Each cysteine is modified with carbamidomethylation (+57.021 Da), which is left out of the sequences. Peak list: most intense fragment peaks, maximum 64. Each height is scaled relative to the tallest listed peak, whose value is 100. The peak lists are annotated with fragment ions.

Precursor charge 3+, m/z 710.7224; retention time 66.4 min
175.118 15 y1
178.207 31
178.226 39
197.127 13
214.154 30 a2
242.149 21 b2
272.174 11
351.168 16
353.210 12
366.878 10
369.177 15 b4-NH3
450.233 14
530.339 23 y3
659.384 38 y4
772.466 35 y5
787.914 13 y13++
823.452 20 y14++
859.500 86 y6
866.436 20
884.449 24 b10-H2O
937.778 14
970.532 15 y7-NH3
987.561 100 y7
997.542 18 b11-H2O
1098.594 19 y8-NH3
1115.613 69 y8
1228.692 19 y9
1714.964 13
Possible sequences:
  QLGSVATGSTLQQSLELK[GG]R	secure
PTMs: a diglycine remnant of ubiquitin on K18; Chemical formula: C89H156N28O32; Error: +0.6 ppm; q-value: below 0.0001; Taxon: Homo sapiens; Neutral mass: 2129.145 Da

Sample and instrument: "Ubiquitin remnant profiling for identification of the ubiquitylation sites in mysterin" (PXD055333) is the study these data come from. Organism(s): Homo sapiens. Recorded for this sample: strain: HEK293T; material: cells; genotype: mysterin RZ finger mutant (H4509A) overexpression; extract: K-ε-GG ubiquitin remnant peptide enrichment. The digestion used trypsin. The spectra come from Orbitrap Fusion Lumos, and fragmentation was by HCD.